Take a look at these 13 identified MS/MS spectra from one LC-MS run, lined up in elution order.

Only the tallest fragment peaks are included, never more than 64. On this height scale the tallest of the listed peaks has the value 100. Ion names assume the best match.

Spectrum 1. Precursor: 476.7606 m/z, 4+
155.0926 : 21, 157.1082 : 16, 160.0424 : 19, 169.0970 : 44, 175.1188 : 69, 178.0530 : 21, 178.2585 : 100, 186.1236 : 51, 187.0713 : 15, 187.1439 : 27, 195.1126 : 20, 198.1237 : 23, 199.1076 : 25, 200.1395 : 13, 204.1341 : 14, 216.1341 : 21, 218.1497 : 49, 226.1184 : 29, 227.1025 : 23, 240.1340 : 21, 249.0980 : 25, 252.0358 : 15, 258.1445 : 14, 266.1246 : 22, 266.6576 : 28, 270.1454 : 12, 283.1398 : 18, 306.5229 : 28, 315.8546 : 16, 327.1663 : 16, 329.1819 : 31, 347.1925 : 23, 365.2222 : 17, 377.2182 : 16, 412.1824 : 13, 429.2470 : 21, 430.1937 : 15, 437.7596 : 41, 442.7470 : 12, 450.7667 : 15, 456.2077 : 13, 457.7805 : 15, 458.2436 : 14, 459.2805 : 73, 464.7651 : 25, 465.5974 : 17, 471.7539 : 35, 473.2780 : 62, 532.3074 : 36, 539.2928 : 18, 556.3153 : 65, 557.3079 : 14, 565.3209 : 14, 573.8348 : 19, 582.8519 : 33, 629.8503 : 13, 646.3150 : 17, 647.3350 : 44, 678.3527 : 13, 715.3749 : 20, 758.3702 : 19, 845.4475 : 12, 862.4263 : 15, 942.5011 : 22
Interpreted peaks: b10-H2O++ 556.3153; b8++ 473.2780; y2 218.1497; y6 647.3350; b7++ 437.7596; y5 532.3074; y3-H2O 329.1819; y5++ 266.6576; b8-NH3++ 464.7651; y3 347.1925; b7-NH3++ 429.2470; b13++ 715.3749; y7-NH3 758.3702; int. PNA 283.1398; b8+++ 315.8546; b10+++ 377.2182; b2++ 157.1082; int. DGKE 430.1937; y8 862.4263; b10++ 565.3209; y5-NH3++ 258.1445; b12+++ 458.2436; y2-H2O 200.1395; b12-NH3++ 678.3527
Possible identities:
- RRPRPPNAPSQDGKEAK (99%)

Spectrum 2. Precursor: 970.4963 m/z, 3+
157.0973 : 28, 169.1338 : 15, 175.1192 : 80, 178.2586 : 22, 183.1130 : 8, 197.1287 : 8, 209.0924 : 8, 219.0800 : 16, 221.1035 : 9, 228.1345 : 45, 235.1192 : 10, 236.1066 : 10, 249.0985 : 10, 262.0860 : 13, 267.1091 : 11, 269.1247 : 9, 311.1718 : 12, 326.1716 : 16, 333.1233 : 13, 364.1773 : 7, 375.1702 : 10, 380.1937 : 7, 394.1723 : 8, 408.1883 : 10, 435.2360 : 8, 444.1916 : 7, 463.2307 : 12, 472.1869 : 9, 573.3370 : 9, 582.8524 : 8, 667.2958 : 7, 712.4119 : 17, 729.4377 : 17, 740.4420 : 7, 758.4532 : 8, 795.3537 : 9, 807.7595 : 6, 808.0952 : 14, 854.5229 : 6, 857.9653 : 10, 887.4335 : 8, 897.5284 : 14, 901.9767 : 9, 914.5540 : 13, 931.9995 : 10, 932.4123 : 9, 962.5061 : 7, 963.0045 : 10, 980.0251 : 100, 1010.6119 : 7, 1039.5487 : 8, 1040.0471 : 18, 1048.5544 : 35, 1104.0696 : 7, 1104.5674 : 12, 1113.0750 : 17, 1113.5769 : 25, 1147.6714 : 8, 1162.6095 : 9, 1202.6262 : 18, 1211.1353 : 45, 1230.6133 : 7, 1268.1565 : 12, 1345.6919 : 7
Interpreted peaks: y18++ 980.0251; y1 175.1192; b3 228.1345; y22++ 1211.1353; y19++ 1048.5544; b2 157.0973; y20++ iso1 1113.5769; y22-NH3++ 1202.6262; y19-NH3++ 1040.0471; y6 729.4377; y20++ 1113.0750; y6-NH3 712.4119; int. PVE 326.1716; int. AM[Oxidation] 219.0800; int. PV-CO 169.1338; y8-NH3 897.5284; int. AM[Oxidation]N 333.1233; y8 914.5540; int. M[Oxidation]N 262.0860; y23++ 1268.1565; y20-NH3++ 1104.5674; int. PVEH 463.2307; b4-CH4SO 311.1718; int. EH 267.1091; y16++ 857.9653; b4 375.1702; int. EH-H2O 249.0985; int. HP 235.1192; y21++ 1162.6095; b5-NH3 472.1869; int. PV 197.1287; y19-H2O++ 1039.5487; y10++ 582.8524; y10-NH3 1147.6714; b9-CH4SO 887.4335; y9-NH3 1010.6119; y20-H2O++ 1104.0696
Possible identities:
- GVAM[Oxidation]NPVEHPFGGGNHQHIGKPSTIRR (99%)

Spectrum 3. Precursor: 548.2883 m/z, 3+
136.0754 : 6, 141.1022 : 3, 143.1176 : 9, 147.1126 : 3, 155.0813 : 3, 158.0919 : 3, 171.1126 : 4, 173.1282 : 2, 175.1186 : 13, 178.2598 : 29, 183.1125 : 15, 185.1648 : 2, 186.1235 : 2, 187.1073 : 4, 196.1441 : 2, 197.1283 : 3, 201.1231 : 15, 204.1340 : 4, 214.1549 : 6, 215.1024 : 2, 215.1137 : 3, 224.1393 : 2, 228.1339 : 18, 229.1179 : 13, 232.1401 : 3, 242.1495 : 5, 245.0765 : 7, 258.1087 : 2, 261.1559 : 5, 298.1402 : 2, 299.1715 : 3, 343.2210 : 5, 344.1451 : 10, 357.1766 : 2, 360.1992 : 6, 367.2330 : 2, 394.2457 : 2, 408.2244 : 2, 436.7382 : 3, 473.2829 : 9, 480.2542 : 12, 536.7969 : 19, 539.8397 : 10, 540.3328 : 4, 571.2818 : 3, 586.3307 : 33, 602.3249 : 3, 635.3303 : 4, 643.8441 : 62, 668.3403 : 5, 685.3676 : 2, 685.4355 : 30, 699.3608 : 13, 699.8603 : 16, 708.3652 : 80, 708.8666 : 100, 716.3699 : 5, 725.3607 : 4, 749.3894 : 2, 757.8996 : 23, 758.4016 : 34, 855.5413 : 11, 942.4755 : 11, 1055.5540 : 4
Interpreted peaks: y12++ iso1 708.8666; y12++ 708.3652; y11++ 643.8441; y13++ iso1 758.4016; y10++ 586.3307; y13++ 757.8996; y9++ 536.7969; b3 228.1339; y12-H2O++ iso1 699.8603; int. IS 201.1231; int. IS-H2O 183.1125; int. VE 229.1179; y12-H2O++ 699.3608; y1 175.1186; y8++ 480.2542; y8-NH3 942.4755; int. VED 344.1451; y4 473.2829; int. AV-CO 143.1176; int. ED 245.0765; y3 360.1992; int. IQ-CO 214.1549; y6 716.3699; int. IQ 242.1495; y11-NH3++ 635.3303; y9-NH3 1055.5540; int. DV-CO 187.1073; int. AV 171.1126; y7++ 436.7382; y2-NH3 215.1137; y2 232.1401; int. IQG 299.1715; y1-NH3 158.0919; y5 602.3249; int. DV 215.1024; y13-NH3++ 749.3894; b4 357.1766; int. IS-CO 173.1282
Possible identities:
- GAVEDVISRNEIQGR (99%)

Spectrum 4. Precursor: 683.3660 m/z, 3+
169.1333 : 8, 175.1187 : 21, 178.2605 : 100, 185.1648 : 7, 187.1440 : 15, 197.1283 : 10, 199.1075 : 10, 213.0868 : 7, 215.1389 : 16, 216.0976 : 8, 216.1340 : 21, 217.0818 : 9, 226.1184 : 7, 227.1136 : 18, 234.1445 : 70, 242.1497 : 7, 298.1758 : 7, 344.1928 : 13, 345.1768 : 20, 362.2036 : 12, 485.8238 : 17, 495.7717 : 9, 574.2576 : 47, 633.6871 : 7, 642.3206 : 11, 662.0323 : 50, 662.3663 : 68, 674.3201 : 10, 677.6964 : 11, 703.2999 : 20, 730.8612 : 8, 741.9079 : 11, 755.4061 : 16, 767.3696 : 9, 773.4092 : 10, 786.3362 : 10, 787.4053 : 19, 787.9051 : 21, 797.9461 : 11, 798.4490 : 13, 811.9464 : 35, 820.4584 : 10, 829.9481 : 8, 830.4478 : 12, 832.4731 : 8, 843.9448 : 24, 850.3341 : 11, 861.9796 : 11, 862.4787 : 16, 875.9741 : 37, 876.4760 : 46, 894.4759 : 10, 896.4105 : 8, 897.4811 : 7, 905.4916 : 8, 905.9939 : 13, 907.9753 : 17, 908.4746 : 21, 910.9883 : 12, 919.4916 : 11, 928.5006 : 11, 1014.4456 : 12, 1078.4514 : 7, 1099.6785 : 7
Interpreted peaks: y2 234.1445; precursor-CH4SO+++ iso1 662.3663; precursor-CH4SO+++ 662.0323; b5 574.2576; b14++ 843.9448; b13++ iso1 787.9051; y2-H2O 216.1340; b15++ iso1 908.4746; y3-NH3 345.1768; b6 703.2999; b13++ 787.4053; b2-NH3 227.1136; b15++ 907.9753; y8++ 485.8238; y3-H2O 344.1928; b9-CH4SO 1014.4456; y3 362.2036; b7 850.3341; b7-CH4SO 786.3362; b11++ 674.3201; b12++ 730.8612; y9 1099.6785; b9 1078.4514
Possible identities:
- SRNTDEM[Oxidation]VELRILLQSK (99%)

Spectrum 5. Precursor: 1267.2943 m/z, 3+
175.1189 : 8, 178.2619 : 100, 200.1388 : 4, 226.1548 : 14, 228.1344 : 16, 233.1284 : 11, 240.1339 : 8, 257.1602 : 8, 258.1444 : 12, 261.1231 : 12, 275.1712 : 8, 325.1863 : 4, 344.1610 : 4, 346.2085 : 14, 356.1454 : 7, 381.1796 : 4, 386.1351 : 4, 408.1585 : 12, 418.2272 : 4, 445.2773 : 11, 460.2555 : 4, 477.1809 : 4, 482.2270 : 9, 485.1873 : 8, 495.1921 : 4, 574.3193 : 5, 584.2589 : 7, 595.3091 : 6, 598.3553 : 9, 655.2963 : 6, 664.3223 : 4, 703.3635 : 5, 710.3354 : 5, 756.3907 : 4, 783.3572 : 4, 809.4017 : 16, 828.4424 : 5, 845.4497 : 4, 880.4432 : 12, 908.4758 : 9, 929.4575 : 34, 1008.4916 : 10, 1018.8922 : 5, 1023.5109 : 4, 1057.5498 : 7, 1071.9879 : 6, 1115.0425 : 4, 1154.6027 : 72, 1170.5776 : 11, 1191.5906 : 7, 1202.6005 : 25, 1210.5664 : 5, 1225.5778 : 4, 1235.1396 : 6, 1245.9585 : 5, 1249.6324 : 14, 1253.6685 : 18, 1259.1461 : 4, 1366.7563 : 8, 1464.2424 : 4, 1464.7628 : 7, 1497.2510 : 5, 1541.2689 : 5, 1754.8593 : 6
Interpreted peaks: y10 1154.6027; y8 929.4575; y11 1253.6685; b2 228.1344; y3 346.2085; int. PYM[Oxidation] 408.1585; y2-NH3 258.1444; y4 445.2773; y12 1366.7563; y2 275.1712; y2-H2O 257.1602; int. PEEE 485.1873; int. PEEEV 584.2589; int. PEE 356.1454; y9 1057.5498; int. PEEEVA 655.2963; precursor-CH4SO+++ 1245.9585; y5 574.3193; y6 703.3635; int. PKPEEE 710.3354; a2 200.1388; b3 325.1863; int. PYM[Oxidation]S 495.1921
Possible identities:
- INPYM[Oxidation]SSPC[Carbamidomethyl]HIEM[Oxidation]ILTEKEQIVPKPEEEVAQK (90%)

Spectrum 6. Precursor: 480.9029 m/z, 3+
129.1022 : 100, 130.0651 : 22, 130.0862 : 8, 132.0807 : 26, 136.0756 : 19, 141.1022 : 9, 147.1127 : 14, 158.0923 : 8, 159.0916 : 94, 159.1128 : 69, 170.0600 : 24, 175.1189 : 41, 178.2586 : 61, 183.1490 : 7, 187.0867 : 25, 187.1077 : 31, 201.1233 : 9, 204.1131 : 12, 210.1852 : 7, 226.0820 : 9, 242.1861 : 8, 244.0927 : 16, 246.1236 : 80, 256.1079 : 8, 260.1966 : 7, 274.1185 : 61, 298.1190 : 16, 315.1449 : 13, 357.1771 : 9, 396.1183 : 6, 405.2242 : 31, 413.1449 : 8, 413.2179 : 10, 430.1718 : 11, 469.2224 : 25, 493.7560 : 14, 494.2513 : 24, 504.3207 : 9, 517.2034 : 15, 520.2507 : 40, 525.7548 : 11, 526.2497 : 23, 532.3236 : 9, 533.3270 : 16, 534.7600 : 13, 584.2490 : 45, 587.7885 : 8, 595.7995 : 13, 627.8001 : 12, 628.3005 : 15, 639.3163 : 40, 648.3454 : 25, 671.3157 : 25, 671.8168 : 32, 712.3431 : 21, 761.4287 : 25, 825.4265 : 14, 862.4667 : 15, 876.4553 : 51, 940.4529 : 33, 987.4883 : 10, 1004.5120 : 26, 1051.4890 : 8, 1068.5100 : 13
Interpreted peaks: W immonium 159.0916; a2 159.1128; y7-CH4SO 876.4553; y4 584.2490; y1 175.1189; y10-CH4SO++ 639.3163; y4-CH4SO 520.2507; y7 940.4529; y10++ iso1 671.8168; y3-CH4SO 405.2242; b2 187.1077; y8-CH4SO 1004.5120; y10++ 671.3157; y6-CH4SO 761.4287; y5-CH4SO 648.3454; y3 469.2224; y8-NH3++ 526.2497; y5 712.3431; y9++ iso1 628.3005; int. SWQD 517.2034; y6 825.4265; y9-CH4SO++ 595.7995; y8 1068.5100; y8++ 534.7600; y9++ 627.8001; y8-H2O++ 525.7548; int. WQD 430.1718; y6++ 413.2179; int. QDL 357.1771; y8-NH3 1051.4890; y1-NH3 158.0923
Possible identities:
- VSWQDLKDFM[Oxidation]R (99%)

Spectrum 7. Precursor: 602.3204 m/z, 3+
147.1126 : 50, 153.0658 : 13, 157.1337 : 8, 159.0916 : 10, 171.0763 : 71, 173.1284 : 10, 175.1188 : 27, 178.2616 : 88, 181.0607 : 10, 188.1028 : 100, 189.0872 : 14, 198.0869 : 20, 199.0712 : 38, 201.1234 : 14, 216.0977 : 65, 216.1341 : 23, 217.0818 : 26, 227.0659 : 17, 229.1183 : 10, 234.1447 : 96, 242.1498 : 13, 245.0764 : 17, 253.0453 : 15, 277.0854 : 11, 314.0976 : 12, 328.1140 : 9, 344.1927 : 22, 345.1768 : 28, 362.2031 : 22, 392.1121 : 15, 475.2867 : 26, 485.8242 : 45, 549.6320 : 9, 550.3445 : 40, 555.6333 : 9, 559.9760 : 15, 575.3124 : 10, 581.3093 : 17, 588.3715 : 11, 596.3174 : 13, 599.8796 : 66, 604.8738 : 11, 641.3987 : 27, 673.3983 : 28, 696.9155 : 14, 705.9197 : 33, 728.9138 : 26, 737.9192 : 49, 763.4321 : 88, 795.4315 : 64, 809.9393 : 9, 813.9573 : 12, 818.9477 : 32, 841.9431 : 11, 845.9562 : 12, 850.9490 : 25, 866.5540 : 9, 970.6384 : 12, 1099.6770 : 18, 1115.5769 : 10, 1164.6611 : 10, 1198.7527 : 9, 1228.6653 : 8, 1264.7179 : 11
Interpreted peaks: a2 188.1028; y2 234.1447; y13-CH4SO++ 763.4321; y10++ 599.8796; b2 216.0977; y13++ 795.4315; y1 147.1126; y12++ 737.9192; y8++ 485.8242; y9++ 550.3445; b2-NH3 199.0712; y12-CH4SO++ 705.9197; y11++ 673.3983; y3-NH3 345.1768; y11-CH4SO++ 641.3987; y4 475.2867; y12-H2O++ 728.9138; int. TD 217.0818; y2-H2O 216.1341; y3 362.2031; y3-H2O 344.1927; b2-H2O 198.0869; y9 1099.6770; int. DE 245.0764; int. DE-H2O 227.0659; int. DEM[Oxidation] 392.1121; int. TD-CO 189.0872; int. VE-CO 201.1234; int. LQ 242.1498; precursor-H2O+++ 596.3174; y8 970.6384; b3-NH3 314.0976; y14-CH4SO++ 813.9573; y14++ 845.9562; y5 588.3715; int. EM[Oxidation] 277.0854; int. VE 229.1183; y10 1198.7527
Possible identities:
- NTDEM[Oxidation]VELRILLQSK (99%)

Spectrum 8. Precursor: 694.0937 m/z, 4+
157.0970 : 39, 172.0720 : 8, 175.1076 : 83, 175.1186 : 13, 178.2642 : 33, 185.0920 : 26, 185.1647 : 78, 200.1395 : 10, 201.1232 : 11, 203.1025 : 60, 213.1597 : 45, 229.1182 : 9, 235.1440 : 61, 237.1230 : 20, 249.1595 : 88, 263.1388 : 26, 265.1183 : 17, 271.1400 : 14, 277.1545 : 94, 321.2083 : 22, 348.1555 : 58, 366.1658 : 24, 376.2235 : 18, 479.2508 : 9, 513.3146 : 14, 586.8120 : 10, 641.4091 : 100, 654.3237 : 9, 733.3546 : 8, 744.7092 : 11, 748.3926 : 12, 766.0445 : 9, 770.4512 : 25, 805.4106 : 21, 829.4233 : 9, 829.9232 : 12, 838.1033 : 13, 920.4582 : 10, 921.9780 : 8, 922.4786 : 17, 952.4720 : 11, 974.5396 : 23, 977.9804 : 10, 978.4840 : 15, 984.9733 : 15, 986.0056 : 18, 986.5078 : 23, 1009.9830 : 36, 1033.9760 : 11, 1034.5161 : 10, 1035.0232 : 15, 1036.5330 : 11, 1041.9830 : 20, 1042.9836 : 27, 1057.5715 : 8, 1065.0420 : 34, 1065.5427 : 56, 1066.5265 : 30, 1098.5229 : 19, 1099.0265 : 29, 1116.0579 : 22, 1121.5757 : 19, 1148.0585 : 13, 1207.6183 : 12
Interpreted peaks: y5 641.4091; a2 175.1076; b2 203.1025; b3-H2O 348.1555; y17-CH4SO++ 1009.9830; y18-CH4SO++ 1066.5265; y18++ iso1 1099.0265; b2-H2O 185.0920; y6 770.4512; b3 366.1658; y8 974.5396; y5++ 321.2083; y19-CH4SO++ 1116.0579; y17++ 1041.9830; y9 1121.5757; y18++ 1098.5229; int. YLV 376.2235; y19++ 1148.0585; y3-NH3++ 200.1395; b4 479.2508; y9-CH4SO 1057.5715
Possible identities:
- TTYLVLDEADRM[Oxidation]LDM[Oxidation]GFEPQIRK (90%)

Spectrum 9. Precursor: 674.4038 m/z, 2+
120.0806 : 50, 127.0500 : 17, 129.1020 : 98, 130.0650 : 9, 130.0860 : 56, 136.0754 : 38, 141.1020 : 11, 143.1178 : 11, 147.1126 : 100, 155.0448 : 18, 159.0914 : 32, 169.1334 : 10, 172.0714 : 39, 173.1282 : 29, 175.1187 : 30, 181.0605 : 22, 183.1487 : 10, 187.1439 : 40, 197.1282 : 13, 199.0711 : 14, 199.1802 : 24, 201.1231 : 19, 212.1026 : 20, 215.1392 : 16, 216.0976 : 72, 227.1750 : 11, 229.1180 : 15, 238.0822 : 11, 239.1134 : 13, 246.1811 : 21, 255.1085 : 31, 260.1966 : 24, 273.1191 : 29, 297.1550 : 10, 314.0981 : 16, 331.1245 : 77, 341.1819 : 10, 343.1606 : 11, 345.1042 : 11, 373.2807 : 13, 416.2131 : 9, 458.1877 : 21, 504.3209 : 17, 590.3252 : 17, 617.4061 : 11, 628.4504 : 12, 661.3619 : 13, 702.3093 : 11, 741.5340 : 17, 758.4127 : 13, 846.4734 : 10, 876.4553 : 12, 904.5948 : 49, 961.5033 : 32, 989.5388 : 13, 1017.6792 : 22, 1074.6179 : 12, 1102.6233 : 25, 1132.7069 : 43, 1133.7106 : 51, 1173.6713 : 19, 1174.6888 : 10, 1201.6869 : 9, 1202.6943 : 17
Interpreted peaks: y1 147.1126; y1-H2O 129.1020; b3 331.1245; b2 216.0976; y1-NH3 130.0860; y9 iso1 1133.7106; y7 904.5948; y9 1132.7069; Y immonium 136.0754; b9 1102.6233; y8 1017.6792; y2 246.1811; y6 741.5340; b3-NH3 314.0981; b2-NH3 199.0711; b8 989.5388; y5 628.4504; b7 876.4553; b10 1201.6869
Possible identities:
- SQDIYLRLLVK (99%)

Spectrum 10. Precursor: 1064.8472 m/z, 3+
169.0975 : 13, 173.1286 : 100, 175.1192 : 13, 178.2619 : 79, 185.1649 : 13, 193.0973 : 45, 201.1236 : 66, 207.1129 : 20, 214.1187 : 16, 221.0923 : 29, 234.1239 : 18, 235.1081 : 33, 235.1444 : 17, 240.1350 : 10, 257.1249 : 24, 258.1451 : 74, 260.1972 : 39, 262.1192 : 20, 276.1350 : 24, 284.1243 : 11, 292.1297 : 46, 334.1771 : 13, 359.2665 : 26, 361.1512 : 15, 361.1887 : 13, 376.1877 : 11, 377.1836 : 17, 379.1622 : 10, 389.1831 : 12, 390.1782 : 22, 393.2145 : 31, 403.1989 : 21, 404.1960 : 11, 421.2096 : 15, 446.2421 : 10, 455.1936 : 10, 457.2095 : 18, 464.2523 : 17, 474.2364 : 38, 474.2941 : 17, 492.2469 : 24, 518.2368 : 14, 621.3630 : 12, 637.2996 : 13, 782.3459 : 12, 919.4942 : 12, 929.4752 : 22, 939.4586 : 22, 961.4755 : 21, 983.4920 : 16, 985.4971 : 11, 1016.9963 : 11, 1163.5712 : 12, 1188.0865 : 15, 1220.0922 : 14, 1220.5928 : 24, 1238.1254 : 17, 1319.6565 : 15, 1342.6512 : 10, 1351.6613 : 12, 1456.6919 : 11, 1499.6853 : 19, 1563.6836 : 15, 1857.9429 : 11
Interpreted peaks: a2 173.1286; b3 258.1451; b2 201.1236; int. GYA 292.1297; y2 260.1972; b5-H2O 474.2364; a4 393.2145; y3 359.2665; y21++ iso1 1220.5928; b5 492.2469; y17-CH4SO++ 929.4752; int. NFQ 390.1782; y17++ 961.4755; b4-H2O 403.1989; y4 474.2941; int. YVN 377.1836; a5 464.2523; y8 983.4920; b4 421.2096; y21-CH4SO++ 1188.0865; y21++ 1220.0922; int. NFQQ 518.2368; int. VNF 361.1887; int. LGY 334.1771; b6-H2O 637.2996; y8-CH4SO 919.4942; y5 621.3630; int. FQQ 404.1960; int. PAD 284.1243; y18-NH3++ 1016.9963; y17-CH4SO 1857.9429; b3-H2O 240.1350; y23-NH3++ 1342.6512; int. GYAY 455.1936
Possible identities:
- SLGYAYVNFQQPADAERALDTM[Oxidation]NFDVIK (90%)

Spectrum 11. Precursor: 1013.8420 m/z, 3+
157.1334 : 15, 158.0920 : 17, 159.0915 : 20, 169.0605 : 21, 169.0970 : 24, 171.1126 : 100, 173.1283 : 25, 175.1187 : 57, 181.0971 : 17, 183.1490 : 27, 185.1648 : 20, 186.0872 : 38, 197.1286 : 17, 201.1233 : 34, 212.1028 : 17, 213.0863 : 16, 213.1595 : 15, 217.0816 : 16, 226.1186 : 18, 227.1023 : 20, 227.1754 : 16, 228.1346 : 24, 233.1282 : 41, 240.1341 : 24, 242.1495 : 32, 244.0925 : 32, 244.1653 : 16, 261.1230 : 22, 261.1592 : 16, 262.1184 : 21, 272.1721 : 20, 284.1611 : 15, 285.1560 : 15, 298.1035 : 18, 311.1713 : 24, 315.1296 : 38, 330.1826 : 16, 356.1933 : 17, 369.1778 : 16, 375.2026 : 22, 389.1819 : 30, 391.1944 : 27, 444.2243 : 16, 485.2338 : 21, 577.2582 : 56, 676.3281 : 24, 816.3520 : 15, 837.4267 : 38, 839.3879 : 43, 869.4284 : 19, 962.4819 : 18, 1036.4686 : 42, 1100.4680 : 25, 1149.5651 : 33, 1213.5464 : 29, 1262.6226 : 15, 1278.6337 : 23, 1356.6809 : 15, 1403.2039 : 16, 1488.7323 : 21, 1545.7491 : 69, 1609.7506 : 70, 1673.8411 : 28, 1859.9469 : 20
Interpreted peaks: b2 171.1126; y14 1609.7506; y14-CH4SO 1545.7491; y1 175.1187; y5 577.2582; y7 839.3879; y9-CH4SO 1036.4686; y15-CH4SO++ 837.4267; int. ANE 315.1296; y20++ 1149.5651; b3 242.1495; y10 1213.5464; y15-CH4SO 1673.8411; y3 391.1944; y9 1100.4680; y6 676.3281; int. LNF 375.2026; y13-CH4SO 1488.7323; b5 485.2338; y17-CH4SO 1859.9469; y15++ 869.4284; y17++ 962.4819; y1-NH3 158.0920; b4 356.1933; int. VAN 285.1560
Possible identities:
- AVANESGLNFISVKGPELLNM[Oxidation]YVGESER (99%)

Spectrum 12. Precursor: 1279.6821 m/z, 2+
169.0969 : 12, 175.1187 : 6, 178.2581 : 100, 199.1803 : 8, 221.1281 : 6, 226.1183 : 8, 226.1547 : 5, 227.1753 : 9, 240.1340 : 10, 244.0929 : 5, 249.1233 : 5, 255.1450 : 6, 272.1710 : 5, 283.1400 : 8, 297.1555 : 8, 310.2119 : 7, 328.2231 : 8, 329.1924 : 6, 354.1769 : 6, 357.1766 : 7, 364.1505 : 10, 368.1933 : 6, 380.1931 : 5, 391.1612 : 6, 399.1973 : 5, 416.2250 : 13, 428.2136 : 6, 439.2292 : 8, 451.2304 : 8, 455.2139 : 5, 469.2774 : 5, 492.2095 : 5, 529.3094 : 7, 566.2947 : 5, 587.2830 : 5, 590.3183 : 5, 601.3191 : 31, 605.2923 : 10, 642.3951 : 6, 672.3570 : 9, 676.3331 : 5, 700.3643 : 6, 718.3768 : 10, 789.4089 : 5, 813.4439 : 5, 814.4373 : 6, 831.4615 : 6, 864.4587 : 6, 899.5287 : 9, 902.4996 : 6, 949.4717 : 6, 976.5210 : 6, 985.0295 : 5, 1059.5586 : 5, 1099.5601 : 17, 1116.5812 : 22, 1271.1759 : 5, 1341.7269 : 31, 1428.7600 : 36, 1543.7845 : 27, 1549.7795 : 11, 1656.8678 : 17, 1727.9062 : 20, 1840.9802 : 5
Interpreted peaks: y14 1428.7600; y13 1341.7269; y15 1543.7845; y11 1116.5812; y17 1727.9062; y11-NH3 1099.5601; y16 1656.8678; y4 416.2250; int. TFD 364.1505; b6 718.3768; b2 227.1753; y9 899.5287; b3 328.2231; a2 199.1803; int. DQL 357.1766; y5 529.3094; b3-H2O 310.2119; int. FDQ 391.1612; b7 831.4615; y2-NH3 255.1450; y6 642.3951; y19-NH3++ 976.5210; y3 329.1924; b8 902.4996; int. DQLA 428.2136; b7-NH3 814.4373; b6-H2O 700.3643; int. TF-CO 221.1281; y17++ 864.4587; y1 175.1187; y19++ 985.0295; b7-H2O 813.4439; int. TFDQ 492.2095; int. DQ 244.0929; y10 1059.5586; b5 590.3183; y18 1840.9802; int. TF 249.1233; y4-NH3 399.1973; precursor-NH3++ 1271.1759; y2 272.1710; int. PK 226.1547
Possible identities:
- ILTFDQLALDSPKGC[Carbamidomethyl]GTVLLSGPR (99%)

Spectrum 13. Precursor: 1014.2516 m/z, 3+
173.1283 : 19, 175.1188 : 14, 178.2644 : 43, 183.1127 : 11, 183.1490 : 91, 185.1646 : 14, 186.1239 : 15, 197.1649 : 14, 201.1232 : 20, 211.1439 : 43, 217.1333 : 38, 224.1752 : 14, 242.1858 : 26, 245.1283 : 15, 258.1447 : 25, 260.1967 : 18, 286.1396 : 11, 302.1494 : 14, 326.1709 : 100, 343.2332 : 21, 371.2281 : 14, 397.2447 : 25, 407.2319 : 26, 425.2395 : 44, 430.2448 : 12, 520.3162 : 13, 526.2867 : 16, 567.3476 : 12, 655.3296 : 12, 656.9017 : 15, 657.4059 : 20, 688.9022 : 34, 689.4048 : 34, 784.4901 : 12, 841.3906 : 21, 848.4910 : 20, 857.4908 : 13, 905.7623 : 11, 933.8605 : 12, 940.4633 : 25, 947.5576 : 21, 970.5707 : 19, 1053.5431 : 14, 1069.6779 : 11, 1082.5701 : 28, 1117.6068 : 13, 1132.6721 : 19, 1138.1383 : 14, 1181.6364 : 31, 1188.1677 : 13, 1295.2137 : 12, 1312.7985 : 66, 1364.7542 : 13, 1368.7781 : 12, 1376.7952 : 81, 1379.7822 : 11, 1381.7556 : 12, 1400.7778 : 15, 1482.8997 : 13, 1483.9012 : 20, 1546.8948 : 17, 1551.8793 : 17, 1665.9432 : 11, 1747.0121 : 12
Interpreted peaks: int. PID 326.1709; y12 1376.7952; y12-CH4SO 1312.7985; int. PIDV 425.2395; y12++ 688.9022; y12++ iso1 689.4048; b11 1181.6364; b10 1082.5701; y3 407.2319; b2 242.1858; int. SLG 258.1447; y8 947.5576; y3-CH4SO 343.2332; y12-CH4SO++ iso1 657.4059; y7 848.4910; y14-CH4SO iso1 1483.9012; y10 1132.6721; y2 260.1967; y14 1546.8948; int. PIDVT 526.2867; y12-CH4SO++ 656.9017; int. PFG 302.1494; int. ISLG 371.2281; b2-H2O 224.1752; y14-CH4SO 1482.8997; y22++ 1188.1677; y4 520.3162; y26+++ 933.8605; y16 1747.0121; y7-CH4SO 784.4901; y24++ 1295.2137; b13 1381.7556; int. PIDVTE 655.3296; int. PFGK 430.2448; b5 567.3476; int. GEV 286.1396
Possible identities:
- KLPIDVTEGEVISLGLPFGKVTNLLM[Oxidation]LK (99%)

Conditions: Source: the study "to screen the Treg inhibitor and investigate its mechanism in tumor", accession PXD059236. Sample source (organism): Homo sapiens. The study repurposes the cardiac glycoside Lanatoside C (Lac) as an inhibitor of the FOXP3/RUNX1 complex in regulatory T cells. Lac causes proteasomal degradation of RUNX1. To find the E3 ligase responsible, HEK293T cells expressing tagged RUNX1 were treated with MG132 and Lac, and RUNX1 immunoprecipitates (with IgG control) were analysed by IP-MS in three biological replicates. The sample: strain: HEK293T expressing RUNX1-Clu-Myc; genotype: overexpression of RUNX1-Clu-Myc; treatment: MG132 then Lanatoside C; dose: MG132 5 µM; time: MG132 1 h, then Lanatoside C 6 h. Enzymatic digestion was performed using trypsin. Instrument: Orbitrap Fusion Lumos, HCD.